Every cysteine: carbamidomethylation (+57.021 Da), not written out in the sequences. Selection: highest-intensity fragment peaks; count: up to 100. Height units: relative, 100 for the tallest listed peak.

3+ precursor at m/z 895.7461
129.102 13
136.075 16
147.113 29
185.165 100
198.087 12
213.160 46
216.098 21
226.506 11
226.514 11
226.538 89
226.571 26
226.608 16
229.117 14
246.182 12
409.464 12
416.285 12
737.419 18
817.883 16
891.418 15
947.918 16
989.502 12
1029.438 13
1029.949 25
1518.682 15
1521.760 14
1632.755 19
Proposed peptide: LVENTAYDFNGNGWDHDTGYGLVK
P(correct): 90%
Close rivals: none in contention
Modified residues: none
Calculated mass: 2684.2143 Da
Precursor error: +0.8 ppm
Matched intensity: 61%
Bond coverage: 10 of 23
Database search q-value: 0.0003
Observed mass: 2684.216 Da
Order not shown by the fragments: L1-V2, E3-A6, D8-F9, G11-D15, H16-D17, T18-Y20, G21-L22
Peak identities:
m/z 129.102: y(1)-18
m/z 136.075: Imm-Y
m/z 147.113: y(1)
m/z 185.165: a(2)
m/z 198.087: int NT-18
m/z 213.160: b(2)
m/z 216.098: int NT
m/z 229.117: int VE
m/z 246.182: y(2)
m/z 416.285: y(4)
m/z 737.419: y(7)
m/z 947.918: y(17)^2
m/z 989.502: y(9)
m/z 1029.438: y(18)^2
m/z 1518.682: y(14)
m/z 1632.755: y(15)

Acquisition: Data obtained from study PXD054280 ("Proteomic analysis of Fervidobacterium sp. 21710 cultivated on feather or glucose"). Sample details: organism: Fervidobacterium sp; strain: DSM 21710; genome: CP126500. The digestion used trypsin. Spectra from Orbitrap Exploris 480.